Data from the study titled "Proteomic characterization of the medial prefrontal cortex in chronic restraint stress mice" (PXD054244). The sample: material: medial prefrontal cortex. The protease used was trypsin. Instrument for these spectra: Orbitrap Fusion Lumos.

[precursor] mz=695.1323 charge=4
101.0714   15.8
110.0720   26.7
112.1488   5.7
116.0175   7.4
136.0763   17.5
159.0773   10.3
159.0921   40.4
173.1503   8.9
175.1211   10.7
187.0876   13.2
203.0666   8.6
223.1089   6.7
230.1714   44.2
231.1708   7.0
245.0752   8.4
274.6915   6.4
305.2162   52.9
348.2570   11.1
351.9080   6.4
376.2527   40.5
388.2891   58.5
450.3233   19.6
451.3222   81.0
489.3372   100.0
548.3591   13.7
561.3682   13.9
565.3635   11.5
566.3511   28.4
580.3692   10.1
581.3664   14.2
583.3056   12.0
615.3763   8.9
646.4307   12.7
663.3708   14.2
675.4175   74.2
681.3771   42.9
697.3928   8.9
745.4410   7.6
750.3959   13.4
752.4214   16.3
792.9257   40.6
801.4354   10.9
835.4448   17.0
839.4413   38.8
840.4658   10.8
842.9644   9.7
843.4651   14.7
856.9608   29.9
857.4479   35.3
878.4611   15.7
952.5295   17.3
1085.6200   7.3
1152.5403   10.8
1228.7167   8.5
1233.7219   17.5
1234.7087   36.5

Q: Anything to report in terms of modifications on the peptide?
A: Yes - a TMTpro tag on the N-terminus, carbamidomethylation on C4, a TMTpro tag on K8 and a TMTpro tag on K16.

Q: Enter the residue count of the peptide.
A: The peptide has 16 residues.

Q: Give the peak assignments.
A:
Imm-Q 101.0714
int. SA 159.0773
Imm-W 159.0921
int. SD 203.0666
tag ion 305.2162
a1 348.2570
b1 376.2527
y1 451.3222
b2 489.3372
int. K(tmtpro)Q 561.3682
y2 566.3511
y3-H2O 663.3708
b3 675.4175
y3 681.3771
int. SDDK(tmtpro) 750.3959
y4 752.4214
b8^2+ 792.9257
y15^3+ 801.4354
b4 835.4448
y5 839.4413
b9^2+ 856.9608
y6 952.5295
b7 1152.5403

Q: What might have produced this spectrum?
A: (tmtpro)-ALWC(cam)SDDK(tmtpro)QILSADDK(tmtpro)
Reliability: 0.99

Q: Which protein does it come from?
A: Serine-threonine kinase receptor-associated protein (Strap, Q9Z1Z2), residues 149 to 164.

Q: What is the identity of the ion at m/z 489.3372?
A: The peak at m/z 489.3372 comes from b2, that is, the first 2 residues (AL), charge 1+.